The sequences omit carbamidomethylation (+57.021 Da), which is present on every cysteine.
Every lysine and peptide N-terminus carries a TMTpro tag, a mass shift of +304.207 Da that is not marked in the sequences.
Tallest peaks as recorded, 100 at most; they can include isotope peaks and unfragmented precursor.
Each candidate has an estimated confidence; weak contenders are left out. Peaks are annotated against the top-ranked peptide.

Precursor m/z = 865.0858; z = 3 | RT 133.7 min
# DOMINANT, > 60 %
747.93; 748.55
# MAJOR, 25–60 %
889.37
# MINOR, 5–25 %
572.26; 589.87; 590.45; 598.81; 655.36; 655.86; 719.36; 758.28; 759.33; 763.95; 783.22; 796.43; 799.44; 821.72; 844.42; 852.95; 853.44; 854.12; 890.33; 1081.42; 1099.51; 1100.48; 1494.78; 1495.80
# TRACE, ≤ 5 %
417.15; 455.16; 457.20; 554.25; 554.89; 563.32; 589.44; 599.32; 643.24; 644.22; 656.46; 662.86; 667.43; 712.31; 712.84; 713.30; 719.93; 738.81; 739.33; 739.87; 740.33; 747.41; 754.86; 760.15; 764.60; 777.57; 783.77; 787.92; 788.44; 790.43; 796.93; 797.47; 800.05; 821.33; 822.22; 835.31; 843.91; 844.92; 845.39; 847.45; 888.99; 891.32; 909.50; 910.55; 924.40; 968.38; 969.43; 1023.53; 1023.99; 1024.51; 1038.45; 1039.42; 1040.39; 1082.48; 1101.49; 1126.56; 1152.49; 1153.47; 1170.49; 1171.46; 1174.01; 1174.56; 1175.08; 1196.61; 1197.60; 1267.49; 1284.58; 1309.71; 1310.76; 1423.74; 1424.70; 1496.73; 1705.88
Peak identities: none
Sequences that fit: unknown

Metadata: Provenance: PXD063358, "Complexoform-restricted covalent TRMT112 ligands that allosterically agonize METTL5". Sample source (organism): Homo sapiens. Recorded for this sample: strain: Ramos; material: cells; extract: streptavidin enrichment of probe-labelled proteins (protein-directed ABPP); method: TMT multiplex, MS3, Orbitrap; multiplexed conditions: DMSO or competitors FWG-1A, FWG-1B, FWG-2A, FWG-2B (50 µM, 3 h) followed by alkyne probes FWG-3A, FWG-3B, FWG-4A, FWG-4B (10 µM, 1 h); fraction: 04. The protease here was trypsin. These are CID spectra. Fragment masses are of low resolution, good to about 0.5 m/z.